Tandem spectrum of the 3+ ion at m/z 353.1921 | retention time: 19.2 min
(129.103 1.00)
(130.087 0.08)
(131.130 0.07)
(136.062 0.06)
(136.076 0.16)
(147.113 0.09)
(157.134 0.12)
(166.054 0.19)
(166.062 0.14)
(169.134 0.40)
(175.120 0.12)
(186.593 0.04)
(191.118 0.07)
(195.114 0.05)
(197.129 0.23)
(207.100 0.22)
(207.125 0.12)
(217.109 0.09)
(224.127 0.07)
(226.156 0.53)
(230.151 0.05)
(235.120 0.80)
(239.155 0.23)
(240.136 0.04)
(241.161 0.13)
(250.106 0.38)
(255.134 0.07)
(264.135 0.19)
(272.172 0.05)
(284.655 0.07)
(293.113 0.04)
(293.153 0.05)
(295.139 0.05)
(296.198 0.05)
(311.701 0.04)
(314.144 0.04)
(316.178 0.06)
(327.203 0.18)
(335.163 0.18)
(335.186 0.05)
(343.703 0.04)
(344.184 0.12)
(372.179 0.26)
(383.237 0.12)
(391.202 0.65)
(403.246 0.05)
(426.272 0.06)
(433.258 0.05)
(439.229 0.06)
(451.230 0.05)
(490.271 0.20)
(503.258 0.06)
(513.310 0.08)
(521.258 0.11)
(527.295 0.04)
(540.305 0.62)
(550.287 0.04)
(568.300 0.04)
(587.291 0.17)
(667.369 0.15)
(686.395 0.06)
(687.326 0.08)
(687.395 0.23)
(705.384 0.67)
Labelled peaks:
  166.05 y1
  186.59 b3++
  207.13 a2
  217.11 b2-H2O
  230.15 y2-CH4SO
  235.12 b2
  284.66 b5++
  296.20 internal-PVV
  311.70 y6-CH4SO++
  327.20 y3-CH4SO
  335.19 y6-NH3++
  343.70 y6++
  344.18 a3
  372.18 b3
  391.20 y3
  426.27 y4-CH4SO
  433.26 internal-HPVV
  490.27 y4
  540.31 a5
  550.29 b5-H2O
  568.30 b5
  667.37 b6
  686.40 y6
Ranked matches:
1. HPHPVVPKM[+15.9949]: 0.99
Formula: C48H76N14O11S
Theoretical neutral mass: 1056.5539 Da
Intensity explained: 38%
Precursor neutral mass: 1056.554 Da

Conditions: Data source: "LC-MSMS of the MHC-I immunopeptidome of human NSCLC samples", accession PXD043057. Taxonomy: Homo sapiens. Recorded for this sample: material: lung tumor tissue; clinical group: non-small cell lung carcinoma; extract: MHC class I immunoprecipitation (W6/32), eluted peptides. Protease: none. Spectrometer: orbitrap.